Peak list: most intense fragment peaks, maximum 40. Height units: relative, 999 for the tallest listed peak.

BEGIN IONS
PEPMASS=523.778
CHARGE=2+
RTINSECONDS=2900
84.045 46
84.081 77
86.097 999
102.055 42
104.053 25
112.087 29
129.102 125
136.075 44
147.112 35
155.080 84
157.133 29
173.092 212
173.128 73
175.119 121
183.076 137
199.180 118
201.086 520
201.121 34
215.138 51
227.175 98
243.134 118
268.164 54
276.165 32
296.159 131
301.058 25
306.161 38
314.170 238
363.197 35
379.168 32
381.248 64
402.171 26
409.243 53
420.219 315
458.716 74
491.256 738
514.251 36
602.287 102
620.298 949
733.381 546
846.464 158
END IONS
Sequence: EALLEAGSTR, 99%
Elemental formula: C43H75N13O17
Calculated mass: 1045.5404 Da
Bond coverage: 8 of 9
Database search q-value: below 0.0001
From protein: Transporter involved in surfactin self-resistance (BATR1942_00890, A0ABM5LTE9)
Location: 973-982
Species: Bacillus atrophaeus
Observed mass: 1045.541 Da
Peak identities: immonium E-18 = 84.045, immonium L/I = 86.097, a1 = 102.055, immonium R-17 = 112.087, a2 = 173.092, y1 = 175.119, b2-18 = 183.076, internal LL-28 = 199.180, b2 = 201.086, internal LE-28 = 215.138, internal LL = 227.175, internal LE = 243.134, y2 = 276.165, b3-18 = 296.159, b3 = 314.170, y3 = 363.197, b4-18 = 409.243, y4 = 420.219, y5 = 491.256, y6-18 = 602.287, y6 = 620.298, y7 = 733.381, y8 = 846.464

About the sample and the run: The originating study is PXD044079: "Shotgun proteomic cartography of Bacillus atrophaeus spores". The sample was sourced from Bacillus atrophaeus ATCC 9372. Recorded for this sample: strain: ATCC 9372; material: spores; extract: SDS-PAGE single band, trypsin digest. Enzyme: trypsin. Spectra were acquired on Q Exactive HF.